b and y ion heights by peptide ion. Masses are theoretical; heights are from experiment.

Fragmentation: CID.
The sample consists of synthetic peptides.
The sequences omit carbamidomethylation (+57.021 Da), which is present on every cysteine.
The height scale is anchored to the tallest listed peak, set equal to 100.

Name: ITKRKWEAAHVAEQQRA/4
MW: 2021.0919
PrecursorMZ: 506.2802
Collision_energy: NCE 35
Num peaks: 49
167.117 1 b4^3+
172.121 1 b3^2+
187.611 1 y3^2+
215.139 1 b2
246.156 3 y2
250.171 1 b4^2+
271.841 1 b6^3+
313.498 1 y8^3+
314.219 5 b5^2+
316.162 2 y5^2+
337.177 1 y9^3+
343.234 1 b3
351.680 3 y6^2+
362.214 1 b9^3+
374.215 7 y3
401.214 11 y7^2+
403.871 2 y11^3+
407.258 2 b6^2+
407.900 30 b10^3+
440.923 37 b11^3+
464.602 37 b12^3+
499.335 3 b4
502.273 2 y4
508.595 1 y13^3+
540.781 4 y10^2+
542.817 6 b9^2+
550.302 5 b14^3+
560.629 1 y14^3+
592.988 1 b15^3+
603.327 34 y15^3+
605.302 6 y11^2+
611.346 100 b10^2+
627.430 3 b5
631.316 49 y5
637.010 44 y16^3+
645.022 5 b16^3+
660.880 18 b11^2+
696.399 8 b12^2+
698.342 4 y12^2+
702.353 39 y6
760.920 4 b13^2+
801.421 5 y7
813.509 1 b6
840.440 1 y14^2+
904.487 1 y15^2+
938.480 1 y8
942.552 1 b7
1009.517 1 y9
1084.626 1 b9

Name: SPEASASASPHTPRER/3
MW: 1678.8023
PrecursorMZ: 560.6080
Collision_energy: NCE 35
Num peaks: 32
175.119 1 y1
185.092 7 b2
279.161 1 y4^2+
304.162 1 y2
314.135 12 b3
329.685 1 y5^2+
385.172 11 b4
398.215 2 y6^2+
446.741 12 y7^2+
460.263 1 y3
472.204 6 b5
490.257 11 y8^2+
511.731 4 b11^2+
525.776 23 y9^2+
543.241 14 b6
569.292 31 y10^2+
604.810 47 y11^2+
610.781 1 b13^2+
630.273 2 b7
648.326 100 y12^2+
658.363 1 y5
683.845 76 y13^2+
688.831 1 b14^2+
701.310 2 b8
748.366 55 y14^2+
753.353 4 b15^2+
788.342 2 b9
795.422 1 y6
796.892 1 y15^2+
885.395 1 b10
892.475 1 y7
1022.454 1 b11

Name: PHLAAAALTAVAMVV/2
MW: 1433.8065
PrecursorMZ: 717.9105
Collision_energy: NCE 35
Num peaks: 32
217.155 1 y2
235.119 1 b2
348.195 2 y3
348.203 2 b3
373.221 1 b8^2+
419.232 3 y4
419.240 3 b4
423.745 1 b9^2+
459.264 1 b10^2+
490.277 2 b5
508.798 11 b11^2+
518.301 3 y5
544.317 54 b12^2+
561.314 5 b6
589.338 3 y6
609.837 92 b13^2+
632.352 3 b7
659.371 100 b14^2+
669.384 3 y14^2+
690.385 8 y7
745.436 6 b8
803.470 1 y8
846.483 4 b9
874.507 1 y9
917.520 4 b10
945.544 1 y10
1016.581 15 y11
1016.589 15 b11
1087.618 12 y12
1087.626 12 b12
1218.666 7 b13
1317.735 1 b14

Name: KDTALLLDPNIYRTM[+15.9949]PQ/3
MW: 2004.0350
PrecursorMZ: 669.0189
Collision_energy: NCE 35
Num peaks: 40
244.129 7 y2
265.153 1 b5^2+
321.695 1 b6^2+
345.177 1 b3
378.237 1 b7^2+
391.165 1 y3
406.192 1 y6^2+
416.214 1 b4
435.750 1 b8^2+
462.734 1 y7^2+
484.277 1 b9^2+
492.212 2 y4
519.755 1 y8^2+
529.298 6 b5
541.298 7 b10^2+
568.282 22 y9^2+
597.840 13 b11^2+
625.795 4 y10^2+
642.382 10 b6
648.313 9 y5
679.372 1 b12^2+
682.337 2 y11^2+
738.879 7 y12^2+
755.466 7 b7
757.422 9 b13^2+
795.421 3 y13^2+
807.946 4 b14^2+
811.377 17 y6
870.493 16 b8
881.464 100 y15^2+
924.461 2 y7
929.990 7 b16^2+
967.546 1 b9
1038.504 1 y8
1081.589 5 b10
1135.556 1 y9
1194.673 1 b11
1250.583 1 y10
1357.736 1 b12
1363.667 1 y11

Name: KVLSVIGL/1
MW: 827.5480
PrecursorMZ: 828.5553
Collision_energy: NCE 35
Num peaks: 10
302.207 2 y3
341.255 4 b3
401.276 1 y4
428.287 5 b4
488.308 1 y5
527.355 43 b5
601.392 6 y6
640.439 100 b6
697.461 34 b7
700.460 4 y7

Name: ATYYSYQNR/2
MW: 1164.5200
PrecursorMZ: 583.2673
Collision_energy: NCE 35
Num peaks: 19
173.092 2 b2
175.119 2 y1
289.162 10 y2
334.162 1 y5^2+
336.155 10 b3
415.693 1 y6^2+
417.220 18 y3
497.225 100 y7^2+
499.219 17 b4
547.749 6 y8^2+
580.284 1 y4
586.251 1 b5
667.316 88 y5
749.314 4 b6
830.379 60 y6
877.373 6 b7
991.416 2 b8
993.442 27 y7
1094.490 1 y8

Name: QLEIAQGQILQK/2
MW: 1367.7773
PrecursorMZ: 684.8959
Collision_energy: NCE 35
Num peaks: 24
242.150 12 b2
275.171 15 y2
371.193 20 b3
388.255 37 y3
407.743 2 y7^2+
443.261 3 y8^2+
484.277 18 b4
499.803 6 y9^2+
501.340 31 y4
555.314 15 b5
564.325 5 y10^2+
620.867 4 y11^2+
629.398 11 y5
686.420 1 y6
740.394 5 b7
814.478 61 y7
868.452 16 b8
885.515 100 y8
981.536 20 b9
998.599 31 y9
1094.620 14 b10
1127.642 27 y10
1222.679 18 b11
1240.726 1 y11

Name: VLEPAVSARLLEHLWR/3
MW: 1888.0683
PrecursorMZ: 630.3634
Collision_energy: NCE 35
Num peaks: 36
213.160 6 b2
306.174 1 y4^2+
342.202 4 b3
361.198 1 y2
370.696 1 y5^2+
427.238 1 y6^2+
439.255 1 b4
462.269 1 b9^2+
474.282 1 y3
510.292 2 b5
518.811 1 b10^2+
575.353 3 b11^2+
597.349 8 y9^2+
609.361 9 b6
611.341 12 y4
639.874 1 b12^2+
640.865 4 y10^2+
690.399 4 y11^2+
696.393 1 b7
708.404 2 b13^2+
725.917 1 y12^2+
740.384 2 y5
764.946 2 b14^2+
767.430 2 b8
774.444 100 y13^2+
838.965 75 y14^2+
853.468 1 y6
857.986 1 b15^2+
895.507 11 y15^2+
923.531 1 b9
966.552 1 y7
1036.615 1 b10
1122.653 1 y8
1149.699 1 b11
1278.742 1 b12
1415.801 1 b13

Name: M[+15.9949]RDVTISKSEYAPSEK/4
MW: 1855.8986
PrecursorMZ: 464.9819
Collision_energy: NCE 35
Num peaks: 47
147.113 2 y1
182.097 1 y3^2+
210.089 1 b3^2+
230.624 28 y4^2+
259.623 3 b4^2+
266.142 4 y5^2+
276.155 4 y2
304.144 2 b2
310.147 37 b5^2+
316.504 1 b8^3+
347.674 2 y6^2+
363.187 6 y3
366.689 7 b6^2+
388.529 3 b10^3+
410.205 23 b7^2+
412.195 8 y7^2+
413.547 33 y11^3+
419.171 2 b3
447.230 35 y12^3+
455.711 100 y8^2+
460.240 29 y4
466.562 1 b12^3+
474.253 2 b8^2+
480.252 11 y13^3+
517.769 1 b9^2+
518.239 22 b4
518.595 22 y14^3+
519.759 9 y9^2+
531.277 6 y5
563.275 76 y10^2+
570.938 4 b15^3+
582.290 27 b10^2+
619.817 78 y11^2+
663.822 92 b11^2+
670.341 21 y12^2+
694.341 2 y6
699.340 31 b12^2+
719.875 1 y13^2+
732.371 4 b6
777.388 1 y14^2+
791.383 1 b14^2+
819.403 2 b7
823.383 2 y7
855.439 1 y15^2+
855.904 1 b15^2+
910.415 1 y8
947.498 1 b8

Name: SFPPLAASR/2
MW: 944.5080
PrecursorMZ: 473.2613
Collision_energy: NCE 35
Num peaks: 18
175.119 1 y1
235.108 4 b2
259.158 1 y5^2+
262.151 1 y2
307.685 1 y6^2+
332.160 1 b3
333.188 1 y3
356.211 100 y7^2+
404.225 1 y4
429.213 1 b4
517.309 1 y5
542.297 1 b5
613.334 1 b6
614.362 2 y6
684.372 1 b7
711.415 11 y7
771.404 1 b8
858.483 1 y8